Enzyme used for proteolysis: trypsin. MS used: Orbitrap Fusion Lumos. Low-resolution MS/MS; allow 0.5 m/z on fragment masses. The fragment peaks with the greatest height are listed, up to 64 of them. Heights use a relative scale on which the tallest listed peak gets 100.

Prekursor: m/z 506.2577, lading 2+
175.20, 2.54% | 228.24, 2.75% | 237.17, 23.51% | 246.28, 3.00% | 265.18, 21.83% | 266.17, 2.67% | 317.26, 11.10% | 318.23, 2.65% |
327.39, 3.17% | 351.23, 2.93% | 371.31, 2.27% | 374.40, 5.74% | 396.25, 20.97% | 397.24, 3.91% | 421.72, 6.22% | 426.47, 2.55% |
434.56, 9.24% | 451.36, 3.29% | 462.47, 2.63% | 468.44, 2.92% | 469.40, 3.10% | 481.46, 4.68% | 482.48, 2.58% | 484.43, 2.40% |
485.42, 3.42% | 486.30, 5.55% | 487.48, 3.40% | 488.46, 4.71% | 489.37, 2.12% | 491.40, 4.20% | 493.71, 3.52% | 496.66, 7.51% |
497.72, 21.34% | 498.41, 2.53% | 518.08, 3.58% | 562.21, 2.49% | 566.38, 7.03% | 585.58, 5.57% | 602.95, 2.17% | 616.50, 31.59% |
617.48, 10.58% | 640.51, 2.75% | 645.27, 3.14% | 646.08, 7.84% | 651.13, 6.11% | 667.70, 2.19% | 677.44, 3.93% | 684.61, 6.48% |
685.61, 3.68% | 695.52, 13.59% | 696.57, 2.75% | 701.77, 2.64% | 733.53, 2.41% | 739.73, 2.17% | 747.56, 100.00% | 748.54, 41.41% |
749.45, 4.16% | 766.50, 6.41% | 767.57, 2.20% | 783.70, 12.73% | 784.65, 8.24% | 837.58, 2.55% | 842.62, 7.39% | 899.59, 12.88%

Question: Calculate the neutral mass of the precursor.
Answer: 1010.501 Da, i.e. (m/z − 1.00728) × 2.

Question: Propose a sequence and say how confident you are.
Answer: TYMLWAAR (very high)

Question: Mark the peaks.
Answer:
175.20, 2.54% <y1> | 228.24, 2.75% <y2-18> | 237.17, 23.51% <a2> | 246.28, 3.00% <y2> | 265.18, 21.83% <b2> | 266.17, 2.67% <?> | 317.26, 11.10% <y3> | 318.23, 2.65% <?> |
327.39, 3.17% <?> | 351.23, 2.93% <?> | 371.31, 2.27% <?> | 374.40, 5.74% <?> | 396.25, 20.97% <b3> | 397.24, 3.91% <b3+i> | 421.72, 6.22% <?> | 426.47, 2.55% <?> |
434.56, 9.24% <?> | 451.36, 3.29% <?> | 462.47, 2.63% <?> | 468.44, 2.92% <?> | 469.40, 3.10% <?> | 481.46, 4.68% <?> | 482.48, 2.58% <?> | 484.43, 2.40% <?> |
485.42, 3.42% <y4-18> | 486.30, 5.55% <?> | 487.48, 3.40% <?> | 488.46, 4.71% <?> | 489.37, 2.12% <?> | 491.40, 4.20% <b4-18> | 493.71, 3.52% <?> | 496.66, 7.51% <?> |
497.72, 21.34% <prec-18^2> | 498.41, 2.53% <?> | 518.08, 3.58% <?> | 562.21, 2.49% <?> | 566.38, 7.03% <?> | 585.58, 5.57% <?> | 602.95, 2.17% <?> | 616.50, 31.59% <y5> |
617.48, 10.58% <y5+i> | 640.51, 2.75% <?> | 645.27, 3.14% <?> | 646.08, 7.84% <?> | 651.13, 6.11% <?> | 667.70, 2.19% <?> | 677.44, 3.93% <b5-18> | 684.61, 6.48% <?> |
685.61, 3.68% <?> | 695.52, 13.59% <b5> | 696.57, 2.75% <b5+i> | 701.77, 2.64% <?> | 733.53, 2.41% <?> | 739.73, 2.17% <?> | 747.56, 100.00% <y6> | 748.54, 41.41% <y6+i> |
749.45, 4.16% <?> | 766.50, 6.41% <b6> | 767.57, 2.20% <b6+i> | 783.70, 12.73% <?> | 784.65, 8.24% <?> | 837.58, 2.55% <b7> | 842.62, 7.39% <?> | 899.59, 12.88% <?>

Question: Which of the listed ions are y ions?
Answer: y1, y2, y3, y5 and y6.

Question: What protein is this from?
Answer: Beta-galactosidase (SELMODRAFT_404798, D8QXE4), residues 193 to 200 (other genes whose proteins hold it: 1).

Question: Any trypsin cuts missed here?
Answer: None were missed.